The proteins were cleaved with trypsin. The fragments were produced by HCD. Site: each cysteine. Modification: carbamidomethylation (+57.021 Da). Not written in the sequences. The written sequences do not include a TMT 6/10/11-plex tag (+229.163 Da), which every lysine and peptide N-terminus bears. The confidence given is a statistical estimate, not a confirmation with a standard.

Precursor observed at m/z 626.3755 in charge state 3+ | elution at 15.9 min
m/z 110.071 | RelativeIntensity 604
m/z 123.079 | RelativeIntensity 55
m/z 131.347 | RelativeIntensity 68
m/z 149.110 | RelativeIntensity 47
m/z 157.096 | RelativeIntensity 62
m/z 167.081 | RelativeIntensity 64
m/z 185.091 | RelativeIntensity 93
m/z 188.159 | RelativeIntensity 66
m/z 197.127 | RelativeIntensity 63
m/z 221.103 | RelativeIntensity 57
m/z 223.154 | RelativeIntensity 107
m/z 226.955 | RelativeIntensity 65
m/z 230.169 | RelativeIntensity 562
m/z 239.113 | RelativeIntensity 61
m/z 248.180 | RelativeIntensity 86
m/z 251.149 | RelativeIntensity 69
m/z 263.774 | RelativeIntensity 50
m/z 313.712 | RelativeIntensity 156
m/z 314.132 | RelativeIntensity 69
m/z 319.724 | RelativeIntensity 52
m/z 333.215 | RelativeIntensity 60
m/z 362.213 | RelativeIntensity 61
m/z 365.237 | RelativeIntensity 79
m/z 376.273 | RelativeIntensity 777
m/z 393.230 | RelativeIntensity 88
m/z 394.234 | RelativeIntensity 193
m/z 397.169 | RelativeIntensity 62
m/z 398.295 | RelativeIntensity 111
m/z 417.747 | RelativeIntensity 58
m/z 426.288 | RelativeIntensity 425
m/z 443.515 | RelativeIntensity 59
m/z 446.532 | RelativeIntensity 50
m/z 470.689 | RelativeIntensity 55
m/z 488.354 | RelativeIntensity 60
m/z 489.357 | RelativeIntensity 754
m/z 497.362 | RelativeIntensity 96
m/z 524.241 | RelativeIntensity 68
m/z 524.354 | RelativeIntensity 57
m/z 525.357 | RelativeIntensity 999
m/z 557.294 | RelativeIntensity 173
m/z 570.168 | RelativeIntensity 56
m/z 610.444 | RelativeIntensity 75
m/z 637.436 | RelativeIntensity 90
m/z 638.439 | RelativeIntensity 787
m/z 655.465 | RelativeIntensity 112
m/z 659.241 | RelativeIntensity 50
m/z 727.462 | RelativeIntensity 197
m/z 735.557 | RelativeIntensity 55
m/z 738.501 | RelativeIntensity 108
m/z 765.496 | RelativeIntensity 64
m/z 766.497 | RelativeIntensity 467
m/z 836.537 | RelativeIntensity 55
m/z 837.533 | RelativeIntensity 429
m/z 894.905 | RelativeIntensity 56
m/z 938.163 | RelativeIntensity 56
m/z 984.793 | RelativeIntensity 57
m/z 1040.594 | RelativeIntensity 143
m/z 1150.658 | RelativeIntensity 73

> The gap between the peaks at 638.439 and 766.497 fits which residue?
The spacing comes out at 128.058. That corresponds to glutamine (Q), residue mass 128.059.

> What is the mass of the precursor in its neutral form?
Take the m/z, subtract 1.00728, multiply what remains by 3, and you get 1876.105 Da.

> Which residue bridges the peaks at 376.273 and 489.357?
They sit 113.084 apart, and that matches leucine or isoleucine (L/I) (residue mass 113.084).

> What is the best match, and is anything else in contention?
PVVIQAPSETHIK
Chance of being right: 99%

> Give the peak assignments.
376.27: y1, 489.36: y2, 313.71: y3 2+, 727.46: y4, 1040.59: y7, 426.29: b2, 525.36: b3, 638.44: b4, 766.50: b5, 837.53: b6, 1150.66: b9, 398.30: a2, 497.36: a3, 610.44: a4, 738.50: a5, 157.10: internal PS-CO, 167.08: internal PS-H2O, 185.09: internal PS, 221.10: internal TH-H2O, 223.15: internal HI-CO, 239.11: internal TH, 251.15: internal HI, 314.13: internal PSE, 110.07: immonium H, 230.17: intact tag

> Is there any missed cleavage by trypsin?
Count: 0.

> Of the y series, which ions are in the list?
y1, y2, y3, y4 and y7.

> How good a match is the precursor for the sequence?
Compared with the calculated m/z (626.3802), the error amounts to -7.5 ppm.

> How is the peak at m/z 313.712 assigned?
Ion: y3 2+. m/z: 313.712. Corresponds to the last 3 residues (HIK), charge 2+.